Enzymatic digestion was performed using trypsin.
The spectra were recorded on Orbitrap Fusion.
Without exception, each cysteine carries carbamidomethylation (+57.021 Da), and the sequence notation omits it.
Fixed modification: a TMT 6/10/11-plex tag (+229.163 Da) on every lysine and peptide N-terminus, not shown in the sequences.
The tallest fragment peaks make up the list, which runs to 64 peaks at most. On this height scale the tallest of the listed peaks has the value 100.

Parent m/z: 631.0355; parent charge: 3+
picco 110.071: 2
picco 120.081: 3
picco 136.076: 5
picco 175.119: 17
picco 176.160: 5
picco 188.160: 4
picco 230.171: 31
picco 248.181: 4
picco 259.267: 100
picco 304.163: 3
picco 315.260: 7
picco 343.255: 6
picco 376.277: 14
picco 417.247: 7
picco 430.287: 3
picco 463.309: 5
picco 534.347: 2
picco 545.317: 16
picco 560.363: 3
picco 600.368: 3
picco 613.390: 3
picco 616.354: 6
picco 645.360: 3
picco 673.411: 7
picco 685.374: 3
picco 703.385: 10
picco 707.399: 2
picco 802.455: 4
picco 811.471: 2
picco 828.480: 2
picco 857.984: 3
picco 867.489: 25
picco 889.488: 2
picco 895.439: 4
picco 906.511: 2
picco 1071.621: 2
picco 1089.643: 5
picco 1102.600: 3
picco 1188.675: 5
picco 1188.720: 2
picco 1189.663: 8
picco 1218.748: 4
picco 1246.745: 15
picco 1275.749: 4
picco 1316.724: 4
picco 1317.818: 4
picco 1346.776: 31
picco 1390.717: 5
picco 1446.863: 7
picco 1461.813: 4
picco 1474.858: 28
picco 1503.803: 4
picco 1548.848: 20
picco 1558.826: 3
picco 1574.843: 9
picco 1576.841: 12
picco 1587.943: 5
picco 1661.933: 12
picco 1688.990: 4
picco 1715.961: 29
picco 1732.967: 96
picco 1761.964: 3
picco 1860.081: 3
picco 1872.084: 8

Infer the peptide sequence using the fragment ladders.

Precursor m/z 631.0355, charge 3+, neutral mass 1890.085 Da.

y ladder, read from the C-terminal end, beginning with water plus a proton (19.018):
y1 175.119: +156.101 = R
y2 304.163: +129.044 = E
y3 417.247: +113.084 = L/I
y5 645.360: +228.113 = possibly D + L/I, or E + V, or M + P
y7 1089.643: +444.283 = possibly K(+229.16) + S
y8 1188.720: +99.077 = V
y9 1275.749: +87.029 = S
y? 1461.813: +186.064 = possibly W, or A + D, or E + G
y? 1548.848: +87.035 = S
Step from the final y ion to the whole peptide (MH+): 342.24 = L/I with the terminal +229.16

Starting from a proton (1.007), the b series reads from the N-terminus:
b1 343.255: +342.248 = L/I with the terminal +229.16
b2 430.287: +87.032 = S
b3 545.317: +115.030 = D
b4 616.354: +71.037 = A
b5 703.385: +87.031 = S
b6 802.455: +99.070 = V
b7 889.488: +87.033 = S
b8 1246.745: +357.257 = K(+229.16)
b10 1474.858: +228.113 = possibly D + L/I, or E + V, or M + P
b11 1587.943: +113.085 = L/I
Remainder from the last b ion to MH+ minus water: 285.14 = possibly E + R, or V + W

Reading, N- to C-terminus: LSDASVSK[gap 228.113]LER (unresolved stretches are given as masses). L = Leu or Ile.

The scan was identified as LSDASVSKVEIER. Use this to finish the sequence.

VE weighs 228.111, for the gap of 228.113.
The whole peptide comes to 1890.083 Da, against 1890.085 measured.

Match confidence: 99%
Peak annotations: 175.119 = y1 | 230.171 = intact tag | 304.163 = y2 | 315.260 = a1 | 343.255 = b1 | 417.247 = y3 | 430.287 = b2 | 545.317 = b3 | 616.354 = b4 | 645.360 = y5 | 673.411 = b9^2 | 685.374 = b5-H2O | 703.385 = b5 | 802.455 = b6 | 889.488 = b7 | 1089.643 = y7 | 1188.720 = y8 | 1218.748 = a8 | 1246.745 = b8 | 1275.749 = y9 | 1446.863 = a10 | 1461.813 = y11 | 1474.858 = b10 | 1548.848 = y12 | 1587.943 = b11